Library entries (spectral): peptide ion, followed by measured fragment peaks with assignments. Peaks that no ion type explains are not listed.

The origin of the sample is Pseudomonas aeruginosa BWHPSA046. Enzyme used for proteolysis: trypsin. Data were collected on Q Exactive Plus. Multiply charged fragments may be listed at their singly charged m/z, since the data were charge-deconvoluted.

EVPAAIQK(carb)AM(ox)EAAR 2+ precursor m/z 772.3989
175.119	29	y1
201.124	32	a2
240.134	48	int(PAA)
246.157	17	y2
353.219	21	int(PAAI)
450.235	9	b5-H2O
481.276	17	int(PAAIQ)
593.274	12	y5
649.829	26	b12 2+
664.309	40	y6
835.400	27	y7
946.445	10	y8-NH3
963.463	31	y8
1059.513	15	y9-NH3
1076.548	24	y9
1315.673	100	y12
How sure: fairly confident, 90%

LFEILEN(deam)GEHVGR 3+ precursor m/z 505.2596
120.081	93	imm. F
175.119	12	y1
232.140	14	y2
233.165	60	a2
261.160	27	b2
390.203	18	b3
468.270	9	y4
654.331	37	y6
769.359	100	y7
880.389	44	y8-H2O
898.400	76	y8
1011.484	67	y9
How sure: confident, 99%